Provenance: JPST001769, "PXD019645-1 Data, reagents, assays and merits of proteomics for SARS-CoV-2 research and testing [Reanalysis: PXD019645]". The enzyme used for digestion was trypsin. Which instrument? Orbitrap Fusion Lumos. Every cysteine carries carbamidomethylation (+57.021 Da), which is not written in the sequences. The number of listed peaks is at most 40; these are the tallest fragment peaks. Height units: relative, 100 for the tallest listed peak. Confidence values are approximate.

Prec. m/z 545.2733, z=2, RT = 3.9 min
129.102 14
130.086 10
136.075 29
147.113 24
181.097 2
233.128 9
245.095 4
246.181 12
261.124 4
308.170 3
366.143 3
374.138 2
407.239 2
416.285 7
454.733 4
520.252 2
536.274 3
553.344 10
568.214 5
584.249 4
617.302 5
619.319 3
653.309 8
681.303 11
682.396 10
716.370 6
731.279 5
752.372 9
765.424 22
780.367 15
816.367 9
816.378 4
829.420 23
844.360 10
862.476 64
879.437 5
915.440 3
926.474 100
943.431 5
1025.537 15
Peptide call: YPM[Oxidation]EHGIVK (0.99)
Mods: oxidation on M3
Chemical formula: C49H76N12O14S
Calculated monoisotopic mass: 1088.5325 Da
Cleavages seen: 7 of 8
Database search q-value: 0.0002
Precursor neutral mass: 1088.532 Da
Order taken from the database: M3-E4
Peak identities:
147.113,y1 +K
246.181,y2 +V
416.285,y4 +GI
553.344,y5 +H
829.420,y7 +M[Oxidation]E
926.474,y8 +P
261.124,b2 +YP
731.279,b6
366.143,b6^2+
844.360,b7 +I
943.431,b8 +V
129.102,y1-H2O
130.086,y1-NH3
765.424,y7-CH4SO
862.476,y8-CH4SO
454.733,y8-H2O^2+
780.367,b7-CH4SO
879.437,b8-CH4SO
233.128,a2
816.367,a7
915.440,a8
245.095,int PM[Oxidation]
308.170,int HGI
374.138,int PM[Oxidation]E
407.239,int HGIV
568.214,int PM[Oxidation]EHG
681.303,int PM[Oxidation]EHGI
136.075,Imm-Y